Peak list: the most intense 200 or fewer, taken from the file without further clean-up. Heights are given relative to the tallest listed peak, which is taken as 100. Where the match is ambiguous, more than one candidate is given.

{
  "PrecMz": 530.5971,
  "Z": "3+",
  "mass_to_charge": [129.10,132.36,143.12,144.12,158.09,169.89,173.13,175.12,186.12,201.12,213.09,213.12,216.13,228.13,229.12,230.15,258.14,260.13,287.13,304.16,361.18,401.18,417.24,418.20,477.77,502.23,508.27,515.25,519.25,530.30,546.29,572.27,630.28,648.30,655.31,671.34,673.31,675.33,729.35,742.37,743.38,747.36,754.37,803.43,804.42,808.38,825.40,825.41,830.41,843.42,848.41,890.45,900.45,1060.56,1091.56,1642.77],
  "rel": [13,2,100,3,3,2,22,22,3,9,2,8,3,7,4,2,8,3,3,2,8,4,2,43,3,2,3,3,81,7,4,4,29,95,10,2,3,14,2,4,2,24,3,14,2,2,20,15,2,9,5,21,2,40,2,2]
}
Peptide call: (+57.02)-IGKEEGATVETGGER - 70%
Observed mass: 1588.769 Da
Fragment ions: 143.12 = a1 | 144.12 = a1 M+1 | 158.09 = y1-NH3 | 173.13 = internal TV-CO | 175.12 = y1 | 186.12 = internal GK | 201.12 = internal TV | 228.13 = b2 | 229.12 = internal VE | 230.15 = internal KE-CO | 258.14 = internal KE | 260.13 = y5++ | 287.13 = y2-NH3 | 304.16 = y2 | 361.18 = y3 | 401.18 = y4-NH3 | 418.20 = y4 | 502.23 = y5-NH3 | 519.25 = y5 | 630.28 = y6-H2O | 648.30 = y6 | 729.35 = y7-H2O | 742.37 = b7 | 747.36 = y7 | 825.41 = b8-H2O | 830.41 = y8-H2O | 843.42 = b8 | 848.41 = y8

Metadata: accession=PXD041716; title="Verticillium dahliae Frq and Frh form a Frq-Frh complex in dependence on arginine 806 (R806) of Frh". The analysed material came from Verticillium dahliae JR2. Sample details: strain: JR2; material: mycelium; medium: simulated xylem medium; time: 2 days; extract: GFP pull-down eluate. The protease used was trypsin. Spectrometer: Q Exactive HF. The software merged each recognised isotope cluster into one peak at charge 1.